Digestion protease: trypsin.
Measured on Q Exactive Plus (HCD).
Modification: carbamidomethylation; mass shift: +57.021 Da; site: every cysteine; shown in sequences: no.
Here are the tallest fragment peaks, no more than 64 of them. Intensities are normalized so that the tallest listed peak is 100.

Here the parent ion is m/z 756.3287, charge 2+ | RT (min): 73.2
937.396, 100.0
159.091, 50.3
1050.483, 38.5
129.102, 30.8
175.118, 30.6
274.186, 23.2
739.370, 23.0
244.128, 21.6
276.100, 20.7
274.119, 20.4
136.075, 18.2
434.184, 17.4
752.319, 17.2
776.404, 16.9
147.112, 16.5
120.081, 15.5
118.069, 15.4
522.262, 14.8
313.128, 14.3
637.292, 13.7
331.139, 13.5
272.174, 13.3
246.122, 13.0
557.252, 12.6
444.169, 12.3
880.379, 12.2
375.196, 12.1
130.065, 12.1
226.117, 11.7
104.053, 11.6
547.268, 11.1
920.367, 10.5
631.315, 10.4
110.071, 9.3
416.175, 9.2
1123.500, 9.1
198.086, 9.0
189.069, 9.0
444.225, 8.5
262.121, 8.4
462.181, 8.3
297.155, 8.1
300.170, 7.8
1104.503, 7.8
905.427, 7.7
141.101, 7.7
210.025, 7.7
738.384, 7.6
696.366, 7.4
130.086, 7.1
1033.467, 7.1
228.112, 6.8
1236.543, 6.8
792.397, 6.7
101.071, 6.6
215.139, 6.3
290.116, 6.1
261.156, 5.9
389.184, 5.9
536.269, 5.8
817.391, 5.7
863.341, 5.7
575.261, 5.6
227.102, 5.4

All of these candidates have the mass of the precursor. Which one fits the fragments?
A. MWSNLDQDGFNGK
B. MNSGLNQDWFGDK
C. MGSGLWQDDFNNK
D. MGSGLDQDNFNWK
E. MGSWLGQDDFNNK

E
b and y ions matched: 4 for A, 1 for B, 10 for C, 4 for D and 14 for E.

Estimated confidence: very likely, 90%
Marked peaks: y8 at 937.396, immonium W at 159.091, y9 at 1050.483, y1-H2O at 129.102, y2-NH3 at 244.128, b3 at 276.100, SW internal at 274.119, a4 at 434.184, y6 at 752.319, y1 at 147.112, immonium F at 120.081, y4 at 522.262, GSW-H2O internal at 313.128, y5 at 637.292, GSW internal at 331.139, WL-CO internal at 272.174, SW-CO internal at 246.122, b5-H2O at 557.252, b4-H2O at 444.169, y7 at 880.379, y3 at 375.196, immonium M at 104.053, a5 at 547.268, y8-NH3 at 920.367, b2 at 189.069, GSWL internal at 444.225, b4 at 462.181, WL internal at 300.170, y1-NH3 at 130.086, y9-NH3 at 1033.467, y10 at 1236.543, immonium Q at 101.071, y2 at 261.156, y7-NH3 at 863.341, b5 at 575.261